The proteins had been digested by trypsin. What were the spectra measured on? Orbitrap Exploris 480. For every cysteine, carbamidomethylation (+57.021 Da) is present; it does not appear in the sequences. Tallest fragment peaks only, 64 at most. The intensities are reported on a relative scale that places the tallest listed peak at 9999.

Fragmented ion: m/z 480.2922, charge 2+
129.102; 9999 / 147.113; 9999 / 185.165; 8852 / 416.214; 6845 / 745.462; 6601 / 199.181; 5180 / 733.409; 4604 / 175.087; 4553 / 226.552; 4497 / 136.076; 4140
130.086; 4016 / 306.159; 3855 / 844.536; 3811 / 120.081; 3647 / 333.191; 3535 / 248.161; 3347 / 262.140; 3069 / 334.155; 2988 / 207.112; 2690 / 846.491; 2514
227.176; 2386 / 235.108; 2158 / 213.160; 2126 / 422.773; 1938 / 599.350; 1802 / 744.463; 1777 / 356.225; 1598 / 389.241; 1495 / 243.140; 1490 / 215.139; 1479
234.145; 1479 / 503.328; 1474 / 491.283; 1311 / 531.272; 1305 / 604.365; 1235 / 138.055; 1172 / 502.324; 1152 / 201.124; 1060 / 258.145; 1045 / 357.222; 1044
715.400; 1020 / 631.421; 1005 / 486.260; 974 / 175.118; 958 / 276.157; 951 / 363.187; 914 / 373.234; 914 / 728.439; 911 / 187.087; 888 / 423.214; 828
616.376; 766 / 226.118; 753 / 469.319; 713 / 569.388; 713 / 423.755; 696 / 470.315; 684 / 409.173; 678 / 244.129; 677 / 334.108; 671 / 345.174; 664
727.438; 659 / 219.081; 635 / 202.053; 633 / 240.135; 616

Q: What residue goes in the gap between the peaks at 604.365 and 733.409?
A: Measured gap 129.044 versus residue mass 129.043: a match to glutamate (E).

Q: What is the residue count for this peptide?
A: Residue count: 8.

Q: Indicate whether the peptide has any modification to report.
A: Modifications to report: none.

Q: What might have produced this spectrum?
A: ILEIKDTK - very high

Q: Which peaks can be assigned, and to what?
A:
ion	m/z
y1-H2O	129.102
y1	147.113
a2	199.181
y6	733.409
y1-NH3	130.086
y2	248.161
y7	846.491
b2	227.176
y4	491.283
y5	604.365
y6-H2O	715.400
y3	363.187
y7^2	423.755
y3-H2O	345.174

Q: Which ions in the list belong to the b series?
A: b2.

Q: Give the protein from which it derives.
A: Uncharacterized membrane protein, possible Na+ channel or pump (Ferpe_0522, H9UAW7), residues 199 to 206.